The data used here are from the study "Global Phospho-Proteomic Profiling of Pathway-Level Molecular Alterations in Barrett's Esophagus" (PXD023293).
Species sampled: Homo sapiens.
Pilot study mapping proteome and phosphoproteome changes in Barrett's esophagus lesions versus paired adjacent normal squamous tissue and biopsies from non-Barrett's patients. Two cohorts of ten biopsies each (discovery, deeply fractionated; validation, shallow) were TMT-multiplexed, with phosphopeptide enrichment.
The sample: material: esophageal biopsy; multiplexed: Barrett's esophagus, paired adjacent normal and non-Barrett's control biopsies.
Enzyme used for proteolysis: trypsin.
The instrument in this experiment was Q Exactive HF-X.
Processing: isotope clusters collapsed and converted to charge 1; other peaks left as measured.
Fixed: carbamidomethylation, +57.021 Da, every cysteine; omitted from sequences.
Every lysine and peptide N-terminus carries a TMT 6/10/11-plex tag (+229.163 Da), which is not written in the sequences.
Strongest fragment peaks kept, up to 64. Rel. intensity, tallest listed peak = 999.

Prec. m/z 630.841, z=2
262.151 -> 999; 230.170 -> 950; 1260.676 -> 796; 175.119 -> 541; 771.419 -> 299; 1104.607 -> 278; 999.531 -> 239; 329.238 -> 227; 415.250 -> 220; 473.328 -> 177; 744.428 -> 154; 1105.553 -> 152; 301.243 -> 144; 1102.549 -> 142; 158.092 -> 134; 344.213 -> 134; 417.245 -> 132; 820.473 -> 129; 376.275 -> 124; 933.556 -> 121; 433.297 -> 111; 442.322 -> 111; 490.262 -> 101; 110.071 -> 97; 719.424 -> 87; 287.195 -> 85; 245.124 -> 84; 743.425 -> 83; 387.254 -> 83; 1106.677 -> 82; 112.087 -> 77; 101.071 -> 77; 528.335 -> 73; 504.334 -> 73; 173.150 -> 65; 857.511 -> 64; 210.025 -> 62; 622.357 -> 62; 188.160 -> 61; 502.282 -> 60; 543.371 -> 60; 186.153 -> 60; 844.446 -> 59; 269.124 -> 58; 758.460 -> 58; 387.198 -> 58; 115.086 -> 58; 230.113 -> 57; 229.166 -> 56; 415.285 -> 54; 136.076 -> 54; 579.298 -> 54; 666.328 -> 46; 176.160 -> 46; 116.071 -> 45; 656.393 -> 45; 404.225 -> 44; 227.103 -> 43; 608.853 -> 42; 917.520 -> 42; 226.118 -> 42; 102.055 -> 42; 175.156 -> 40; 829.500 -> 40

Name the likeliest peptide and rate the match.
GQLQDLDSR (very high, 99%)

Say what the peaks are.
101.071 Q immonium, 112.087 R-NH3 immonium, 158.092 y(1)-NH3, 175.119 y(1), 230.170 cleaved tag, 245.124 y(2)-NH3, 262.151 y(2), 287.195 b(1), 387.254 a(2), 415.250 b(2), 490.262 y(4), 528.335 b(3), 656.393 b(4), 743.425 a(5), 771.419 b(5), 999.531 b(7), 1260.676 precursor

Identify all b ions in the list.
b1, b2, b3, b4, b5 and b7.

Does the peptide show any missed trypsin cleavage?
There are none.

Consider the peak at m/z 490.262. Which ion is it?
The peak at m/z 490.262 comes from y(4), that is, the last 4 residues (LDSR), charge 1+.